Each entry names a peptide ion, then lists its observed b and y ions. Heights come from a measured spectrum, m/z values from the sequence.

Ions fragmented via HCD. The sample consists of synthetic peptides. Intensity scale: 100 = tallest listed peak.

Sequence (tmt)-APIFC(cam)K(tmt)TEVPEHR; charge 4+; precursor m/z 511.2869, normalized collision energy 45
m/z 175.119: 83 (y1)
m/z 269.640: 7 (y4(2+))
m/z 301.207: 100 (b1)
m/z 312.178: 38 (y2)
m/z 398.260: 24 (b2)
m/z 441.220: 11 (y3)
m/z 511.344: 65 (b3)
m/z 538.273: 47 (y4)
m/z 588.354: 11 (b6(2+))
m/z 612.849: 3 (y8(2+))
m/z 637.342: 11 (y5)
m/z 638.878: 6 (b7(2+))
m/z 658.413: 13 (b4)
m/z 703.399: 6 (b8(2+))
m/z 766.384: 5 (y6)
m/z 818.443: 3 (b5)
m/z 867.432: 8 (y7)

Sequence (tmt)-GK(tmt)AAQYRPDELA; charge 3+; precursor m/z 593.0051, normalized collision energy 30
m/z 203.139: 37 (y2)
m/z 358.247: 37 (b3(2+))
m/z 393.766: 37 (b4(2+))
m/z 457.795: 100 (b5(2+))
m/z 539.326: 50 (b6(2+))
m/z 544.261: 25 (y5)
m/z 617.377: 50 (b7(2+))
m/z 723.417: 12 (b9(2+))
m/z 787.938: 25 (b10(2+))
m/z 844.480: 12 (b11(2+))
m/z 863.426: 12 (y7)

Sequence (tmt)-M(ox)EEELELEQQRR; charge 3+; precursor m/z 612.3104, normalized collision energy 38
m/z 166.114: 1 (y2(2+))
m/z 175.119: 64 (y1)
m/z 230.143: 3 (y3(2+))
m/z 294.172: 59 (y4(2+))
m/z 331.220: 3 (y2)
m/z 358.694: 9 (y5(2+))
m/z 377.206: 4 (b1)
m/z 415.236: 100 (y6(2+))
m/z 459.279: 3 (y3)
m/z 479.757: 6 (y7(2+))
m/z 506.248: 9 (b2)
m/z 536.299: 61 (y8(2+))
m/z 587.337: 10 (y4)
m/z 600.820: 26 (y9(2+))
m/z 635.291: 11 (b3)
m/z 665.341: 24 (y10(2+))
m/z 716.380: 6 (y5)
m/z 729.863: 36 (y11(2+))
m/z 764.333: 31 (b4)
m/z 829.464: 6 (y6)
m/z 830.906: 4 (b11(2+))
m/z 877.417: 11 (b5)
m/z 1006.460: 11 (b6)
m/z 1071.591: 1 (y8)

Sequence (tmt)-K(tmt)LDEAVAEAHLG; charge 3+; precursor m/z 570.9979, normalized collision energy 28
m/z 189.123: 10 (y2)
m/z 294.218: 2 (b1(2+))
m/z 326.182: 11 (y3)
m/z 350.760: 2 (b2(2+))
m/z 397.219: 8 (y4)
m/z 408.273: 17 (b3(2+))
m/z 472.794: 6 (b4(2+))
m/z 557.847: 28 (b6(2+))
m/z 593.366: 23 (b7(2+))
m/z 657.887: 66 (b8(2+))
m/z 693.406: 100 (b9(2+))
m/z 761.935: 5 (b10(2+))
m/z 896.447: 2 (y9)